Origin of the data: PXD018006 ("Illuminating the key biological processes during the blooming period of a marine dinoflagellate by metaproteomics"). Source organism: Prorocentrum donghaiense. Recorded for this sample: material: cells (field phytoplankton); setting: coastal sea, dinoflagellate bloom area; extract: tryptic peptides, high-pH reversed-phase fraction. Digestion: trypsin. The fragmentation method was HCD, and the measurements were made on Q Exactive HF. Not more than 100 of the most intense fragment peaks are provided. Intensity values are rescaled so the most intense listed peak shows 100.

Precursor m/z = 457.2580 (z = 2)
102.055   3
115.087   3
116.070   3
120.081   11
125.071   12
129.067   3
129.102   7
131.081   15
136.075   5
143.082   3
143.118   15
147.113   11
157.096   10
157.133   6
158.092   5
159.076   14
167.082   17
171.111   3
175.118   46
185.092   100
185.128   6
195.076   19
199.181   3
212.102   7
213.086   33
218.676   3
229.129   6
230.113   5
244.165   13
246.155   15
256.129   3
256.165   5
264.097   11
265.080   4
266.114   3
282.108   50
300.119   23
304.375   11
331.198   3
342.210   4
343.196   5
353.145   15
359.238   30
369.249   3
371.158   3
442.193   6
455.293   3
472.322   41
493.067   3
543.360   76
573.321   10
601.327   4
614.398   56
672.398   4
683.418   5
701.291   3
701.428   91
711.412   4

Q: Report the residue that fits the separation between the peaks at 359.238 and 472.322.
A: They sit 113.084 apart, and that matches leucine or isoleucine (L/I) (residue mass 113.084).

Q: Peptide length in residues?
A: Residues: 9.

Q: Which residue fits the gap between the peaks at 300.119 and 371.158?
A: Observed difference: 71.039. Matching residue: alanine (A). Residue mass: 71.037.

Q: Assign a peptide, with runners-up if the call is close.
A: DPSAALIAR [99%]

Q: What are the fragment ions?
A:
- 185.092: a2
- 701.428: y7
- 543.360: y5
- 614.398: y6
- 282.108: b3-H2O
- 175.118: y1
- 472.322: y4
- 213.086: b2
- 359.238: y3
- 300.119: b3
- 195.076: b2-H2O
- 246.155: y2
- 131.081: int SA-CO
- 353.145: b4-H2O
- 159.076: int SA
- 212.102: int SAA-H2O
- 229.129: y2-NH3
- 185.128: int AL
- 157.133: int AL-CO
- 442.193: b5
- 230.113: int SAA
- 343.196: int SAAL
- 256.165: int AAL
- 158.092: y1-NH3
- 683.418: y7-H2O
- 342.210: y3-NH3
- 369.249: int AALI
- 256.129: int PSA
- 455.293: y4-NH3
- 115.087: int AA-CO
- 143.082: int AA
- 371.158: b4